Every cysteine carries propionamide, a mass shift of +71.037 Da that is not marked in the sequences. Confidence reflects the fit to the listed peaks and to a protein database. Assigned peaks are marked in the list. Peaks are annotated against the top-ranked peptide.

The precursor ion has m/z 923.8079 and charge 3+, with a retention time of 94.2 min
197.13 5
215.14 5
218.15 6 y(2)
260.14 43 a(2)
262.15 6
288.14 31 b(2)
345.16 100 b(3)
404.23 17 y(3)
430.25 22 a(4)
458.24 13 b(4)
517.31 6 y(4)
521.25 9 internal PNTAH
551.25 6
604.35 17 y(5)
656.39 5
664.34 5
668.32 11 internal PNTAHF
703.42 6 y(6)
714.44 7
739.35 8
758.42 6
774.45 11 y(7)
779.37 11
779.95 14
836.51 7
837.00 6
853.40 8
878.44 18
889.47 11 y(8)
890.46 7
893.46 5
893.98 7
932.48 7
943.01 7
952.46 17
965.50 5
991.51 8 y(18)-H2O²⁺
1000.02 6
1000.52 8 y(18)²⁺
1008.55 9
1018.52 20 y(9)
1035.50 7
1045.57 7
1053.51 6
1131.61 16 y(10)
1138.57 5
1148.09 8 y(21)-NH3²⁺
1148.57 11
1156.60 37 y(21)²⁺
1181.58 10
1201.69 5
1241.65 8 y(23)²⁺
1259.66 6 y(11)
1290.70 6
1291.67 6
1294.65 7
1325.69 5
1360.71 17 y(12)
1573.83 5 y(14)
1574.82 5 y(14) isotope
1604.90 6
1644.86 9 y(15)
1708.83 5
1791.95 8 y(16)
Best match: CLGIPNTAHFANVTQIEDAVSLWAK [confident]
PTMs: only the fixed ones; Chemical formula: C124H193N33O37S; Theoretical neutral mass: 2768.3956 Da; Precursor error: +2.3 ppm; Backbone bonds with an ion: 18 of 24; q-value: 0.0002; Source protein: Splicing factor 3A subunit 3 (SF3A3, Q12874); Position in protein: 437-461

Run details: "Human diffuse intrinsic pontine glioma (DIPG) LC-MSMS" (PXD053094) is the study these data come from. Source organism: Homo sapiens. Experimental condition: material: anti-Flag immunoprecipitate from whole-cell lysate; extract: Flag affinity pull-down, SDS-PAGE gel bands. The digesting enzyme was trypsin. The measurements used Q Exactive HF as the mass spectrometer and HCD for fragmentation.